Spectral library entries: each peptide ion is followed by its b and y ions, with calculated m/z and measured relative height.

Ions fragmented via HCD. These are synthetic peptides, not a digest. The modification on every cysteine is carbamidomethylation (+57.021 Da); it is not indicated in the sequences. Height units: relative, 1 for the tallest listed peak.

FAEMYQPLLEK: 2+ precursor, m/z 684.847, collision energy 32
147.113: 0.07 [y1+]
219.113: 0.69 [b2+]
276.155: 0.10 [y2+]
348.155: 0.52 [b3+]
389.239: 0.14 [y3+]
479.196: 0.06 [b4+]
599.376: 1.00 [y5+]
642.259: 0.02 [b5+]
727.435: 0.11 [y6+]
770.318: 0.02 [b6+]
890.498: 0.45 [y7+]
1021.539: 0.31 [y8+]
1150.581: 0.30 [y9+]
1221.618: 0.11 [y10+]

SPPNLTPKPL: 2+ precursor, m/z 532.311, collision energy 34
185.092: 0.39 [b2+]
229.155: 1.00 [y2+]
282.145: 0.05 [b3+]
357.250: 0.07 [y3+]
396.188: 0.04 [b4+]
440.269: 0.12 [y8++]
454.302: 0.33 [y4+]
488.795: 0.34 [y9++]
509.272: 0.05 [b5+]
555.350: 0.12 [y5+]
610.320: 0.07 [b6+]
668.434: 0.04 [y6+]
782.477: 0.10 [y7+]
879.530: 0.81 [y8+]

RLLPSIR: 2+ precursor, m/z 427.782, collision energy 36
175.119: 1.00 [y1+]
236.648: 0.04 [y4++]
240.668: 0.04 [b4++]
270.192: 0.10 [b2+]
288.203: 0.06 [y2+]
375.235: 0.04 [y3+]
383.277: 0.44 [b3+]
472.288: 0.55 [y4+]
480.329: 0.02 [b4+]
567.361: 0.74 [b5+]
585.372: 0.47 [y5+]
680.445: 0.12 [b6+]
698.456: 0.41 [y6+]